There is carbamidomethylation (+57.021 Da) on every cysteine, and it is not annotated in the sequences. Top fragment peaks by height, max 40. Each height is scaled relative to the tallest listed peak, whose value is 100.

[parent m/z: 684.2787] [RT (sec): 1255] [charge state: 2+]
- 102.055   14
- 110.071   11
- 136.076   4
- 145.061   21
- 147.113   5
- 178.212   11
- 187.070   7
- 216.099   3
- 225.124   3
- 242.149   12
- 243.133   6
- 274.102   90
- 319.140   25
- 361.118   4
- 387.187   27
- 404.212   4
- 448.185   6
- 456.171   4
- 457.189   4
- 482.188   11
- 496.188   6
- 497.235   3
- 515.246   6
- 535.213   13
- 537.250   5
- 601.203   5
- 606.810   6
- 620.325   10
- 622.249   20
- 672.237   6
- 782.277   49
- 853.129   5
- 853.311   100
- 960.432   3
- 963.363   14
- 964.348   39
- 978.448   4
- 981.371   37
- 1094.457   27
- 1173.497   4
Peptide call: SGELQACSSEHY (prob. 99%)
Elemental formula: C55H82N16O23S | Calculated mass: 1366.5459 Da | Mass error: -2.3 ppm | Share of listed intensity explained: 86% | Bonds covered: 9 of 11 | Measured neutral mass: 1366.543 Da
Identified fragments: 102.06 [Imm-E], 110.07 [Imm-H], 136.08 [Imm-Y], 145.06 [b2], 187.07 [internal-GE], 225.12 [internal-EL-H2O], 242.15 [internal-LQ], 243.13 [internal-EL], 274.10 [b3], 319.14 [y2], 387.19 [b4], 448.19 [y3], 482.19 [y8-H2O++], 497.24 [b5-H2O], 515.25 [b5], 535.21 [y4], 622.25 [y5], 782.28 [y6], 853.31 [y7], 963.36 [y8-H2O], 964.35 [y8-NH3], 981.37 [y8], 1094.46 [y9]

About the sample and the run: Conditions of this sample: run type: standard; material: synthetic tryptic peptide pool. MS/MS on Orbitrap Fusion ETD, fragmentation by HCD. The peptides are synthetic standards.